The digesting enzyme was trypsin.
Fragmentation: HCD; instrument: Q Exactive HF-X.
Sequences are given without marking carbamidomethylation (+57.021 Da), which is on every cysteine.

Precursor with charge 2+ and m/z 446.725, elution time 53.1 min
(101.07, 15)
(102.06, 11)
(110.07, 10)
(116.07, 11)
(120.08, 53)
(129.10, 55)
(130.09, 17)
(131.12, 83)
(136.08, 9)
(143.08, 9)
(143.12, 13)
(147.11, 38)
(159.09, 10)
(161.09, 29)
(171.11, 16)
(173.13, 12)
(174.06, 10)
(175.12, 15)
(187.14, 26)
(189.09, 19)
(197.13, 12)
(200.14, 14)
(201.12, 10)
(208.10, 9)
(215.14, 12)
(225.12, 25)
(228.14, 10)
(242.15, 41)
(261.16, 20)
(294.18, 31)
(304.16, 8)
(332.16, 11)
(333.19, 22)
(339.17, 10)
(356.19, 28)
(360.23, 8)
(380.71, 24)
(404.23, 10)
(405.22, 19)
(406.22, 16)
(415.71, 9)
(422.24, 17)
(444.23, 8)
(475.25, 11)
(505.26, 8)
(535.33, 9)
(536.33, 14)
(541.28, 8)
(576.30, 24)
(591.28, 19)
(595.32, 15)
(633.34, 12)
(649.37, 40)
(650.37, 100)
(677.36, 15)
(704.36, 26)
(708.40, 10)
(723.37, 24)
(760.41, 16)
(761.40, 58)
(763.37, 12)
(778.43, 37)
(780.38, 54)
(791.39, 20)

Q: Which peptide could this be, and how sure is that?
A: TSLEEWK 0.99

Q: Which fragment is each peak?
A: 102.06 imm. E; 129.10 y1-H2O; 130.09 y1-NH3; 147.11 y1; 159.09 imm. W; 161.09 a2; 189.09 b2; 333.19 y2; 444.23 y3-H2O; 591.28 y4; 704.36 y5; 791.39 y6

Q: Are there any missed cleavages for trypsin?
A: Missed sites: 0.

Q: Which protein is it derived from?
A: TRPM8 channel-associated factor 2 (Tcaf2, Q921K8), residues 646 to 652.

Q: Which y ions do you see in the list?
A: y1, y2, y4, y5 and y6.